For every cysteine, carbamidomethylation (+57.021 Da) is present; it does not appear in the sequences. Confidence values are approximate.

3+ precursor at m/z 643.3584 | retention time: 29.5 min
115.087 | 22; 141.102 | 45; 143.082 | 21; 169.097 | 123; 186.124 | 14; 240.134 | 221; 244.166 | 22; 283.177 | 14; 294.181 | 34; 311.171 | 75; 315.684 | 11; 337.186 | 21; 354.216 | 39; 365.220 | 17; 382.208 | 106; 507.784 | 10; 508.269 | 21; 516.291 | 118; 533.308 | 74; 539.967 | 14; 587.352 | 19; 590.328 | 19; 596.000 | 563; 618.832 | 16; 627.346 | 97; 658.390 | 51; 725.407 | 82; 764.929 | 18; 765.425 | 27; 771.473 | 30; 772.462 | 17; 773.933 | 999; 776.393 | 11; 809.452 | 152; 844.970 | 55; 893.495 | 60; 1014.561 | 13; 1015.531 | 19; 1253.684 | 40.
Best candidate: AAPAAPPVPAANEIATNKPK (prob. 99%)
Modifications: none
Chemical formula: C86H142N24O26
Theoretical neutral mass: 1927.0527 Da
Share of listed intensity explained: 93%
Bonds covered: 11 of 19
Order not shown by the fragments: P7-V8, P9-A11, N12-E13, T16-K18, P19-K20
Fragment ions: 115.087 a2+, 141.102 AP-CO internal, 143.082 b2+, 169.097 AP internal, 240.134 b3+, 244.166 y2+, 283.177 a4+, 294.181 y5++, 311.171 b4+, 337.186 PAAP internal, 354.216 a5+, 365.220 APPV internal, 382.208 b5+, 507.784 y9++, 533.308 PAAPPV internal, 587.352 y5+, 596.000 y18+++, 618.832 y12-NH3++, 627.346 y12++, 658.390 y6+, 725.407 y14++, 764.929 y15-H2O++, 765.425 y15-NH3++, 771.473 y7+, 773.933 y15++, 809.452 y16++, 844.970 y17++, 893.495 y18++, 1014.561 y9+, 1253.684 y12+

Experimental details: Conditions of this sample: run type: standard. Which fragmentation method? HCD. Sample: chemically synthesised peptides.